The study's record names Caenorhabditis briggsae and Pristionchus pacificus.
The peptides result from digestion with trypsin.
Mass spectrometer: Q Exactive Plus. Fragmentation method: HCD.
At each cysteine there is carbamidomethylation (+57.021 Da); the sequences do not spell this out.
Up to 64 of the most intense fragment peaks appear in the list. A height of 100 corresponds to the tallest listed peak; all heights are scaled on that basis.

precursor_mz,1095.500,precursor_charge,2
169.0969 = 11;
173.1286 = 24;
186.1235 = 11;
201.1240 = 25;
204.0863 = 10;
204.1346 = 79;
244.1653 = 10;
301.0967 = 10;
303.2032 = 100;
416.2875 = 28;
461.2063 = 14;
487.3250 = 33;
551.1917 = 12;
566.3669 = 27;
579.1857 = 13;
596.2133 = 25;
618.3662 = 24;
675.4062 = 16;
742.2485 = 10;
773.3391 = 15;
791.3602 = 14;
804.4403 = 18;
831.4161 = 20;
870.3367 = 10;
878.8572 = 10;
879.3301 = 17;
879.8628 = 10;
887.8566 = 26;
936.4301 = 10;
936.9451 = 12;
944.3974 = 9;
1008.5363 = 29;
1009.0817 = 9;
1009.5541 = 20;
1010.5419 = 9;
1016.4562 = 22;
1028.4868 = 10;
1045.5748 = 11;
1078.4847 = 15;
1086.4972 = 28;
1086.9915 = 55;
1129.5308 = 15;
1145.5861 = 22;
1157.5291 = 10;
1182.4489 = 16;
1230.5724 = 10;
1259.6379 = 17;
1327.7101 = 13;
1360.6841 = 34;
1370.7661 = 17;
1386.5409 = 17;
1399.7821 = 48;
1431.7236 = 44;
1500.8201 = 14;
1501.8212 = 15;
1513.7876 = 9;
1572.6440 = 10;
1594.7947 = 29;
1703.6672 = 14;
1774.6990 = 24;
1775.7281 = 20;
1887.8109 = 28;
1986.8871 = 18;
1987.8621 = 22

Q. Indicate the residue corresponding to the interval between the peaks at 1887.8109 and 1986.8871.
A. The peaks are 99.0762 apart, matching valine (V) with residue mass 99.0684.

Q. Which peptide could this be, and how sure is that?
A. GTCNYYATNHGFWMAIVGK
Reliability: 99%
Lower-ranked matches: n/a

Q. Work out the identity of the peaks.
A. 186.1235 (y2-H2O); 204.1346 (y2); 301.0967 (b3-H2O); 303.2032 (y3); 416.2875 (y4); 487.3250 (y5); 579.1857 (b5-NH3); 596.2133 (b5); 618.3662 (y6); 742.2485 (b6-NH3); 804.4403 (y7); 878.8572 (b15-H2O 2+); 879.3301 (b15-NH3 2+); 887.8566 (b15 2+); 936.4301 (y16 2+); 944.3974 (b16 2+); 1008.5363 (y9); 1016.4562 (y17 2+); 1086.4972 (precursor-H2O 2+); 1086.9915 (precursor-NH3 2+); 1145.5861 (y10); 1182.4489 (b10); 1259.6379 (y11); 1360.6841 (y12); 1386.5409 (b12); 1431.7236 (y13); 1572.6440 (b13); 1594.7947 (y14); 1703.6672 (b14); 1774.6990 (b15); 1887.8109 (b16); 1986.8871 (b17)